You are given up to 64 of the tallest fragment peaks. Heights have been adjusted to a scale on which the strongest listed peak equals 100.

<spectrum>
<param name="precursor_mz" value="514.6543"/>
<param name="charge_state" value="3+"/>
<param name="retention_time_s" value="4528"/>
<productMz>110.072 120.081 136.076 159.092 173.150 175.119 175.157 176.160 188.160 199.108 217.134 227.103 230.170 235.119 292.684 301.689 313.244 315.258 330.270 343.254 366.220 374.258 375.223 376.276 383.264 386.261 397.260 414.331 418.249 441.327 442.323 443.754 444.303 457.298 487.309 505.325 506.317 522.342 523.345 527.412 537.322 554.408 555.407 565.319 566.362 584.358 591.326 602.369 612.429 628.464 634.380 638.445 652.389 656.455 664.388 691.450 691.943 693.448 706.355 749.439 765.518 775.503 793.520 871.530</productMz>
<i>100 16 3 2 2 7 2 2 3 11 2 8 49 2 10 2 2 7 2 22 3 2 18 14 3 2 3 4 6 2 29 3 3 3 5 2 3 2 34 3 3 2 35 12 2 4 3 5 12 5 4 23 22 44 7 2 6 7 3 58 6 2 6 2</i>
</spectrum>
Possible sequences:
1. [TMT6plex]-LVLTHPEK[TMT6plex]F, 99%
Modifications: a TMT 6/10/11-plex tag on the N-terminus and a TMT 6/10/11-plex tag on K8; Chemical formula: C68[13C]8H122N14[15N]2O17; From protein: Protein disulfide-isomerase A4 (Pdia4, P08003); Location: 348-356; Protein's organism: Mus musculus; Specificity: one end was not made by the enzyme
Fragment assignments:
* 110.072 = imm(H)
* 749.439 = y4
* 230.170 = whole tag
* 656.455 = b4
* 555.407 = b3
* 523.345 = y2
* 442.323 = b2
* 638.445 = b4-H2O
* 652.389 = y3
* 343.254 = b1
* 375.223 = y4++
* 120.081 = imm(F)
* 199.108 = internal PE-CO
* 227.103 = internal PE
* 315.258 = a1
* 793.520 = b5
* 765.518 = a5
* 487.309 = internal EK[TMT6plex]
* 628.464 = a4
* 414.331 = a2
* 634.380 = y3-H2O
* 584.358 = internal PEK[TMT6plex]
* 397.260 = b5++
* 506.317 = y2-NH3
* 366.220 = y4-H2O++
* 443.754 = y5++
* 527.412 = a3
* 775.503 = b5-H2O
* 235.119 = internal HP

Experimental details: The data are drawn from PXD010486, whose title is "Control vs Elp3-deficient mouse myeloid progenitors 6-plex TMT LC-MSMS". Source species: Mus musculus. The study asks how loss of the tRNA-modifying Elongator subunit Elp3 changes the proteome of mouse bone marrow myeloid progenitors. Three pooled control (Elp3fl/fl) and three Elp3-deficient (Elp3fl/fl vav-iCre) samples were labelled with TMT 6-plex, combined and analysed together. Digested with trypsin. Instrument of acquisition: Q Exactive.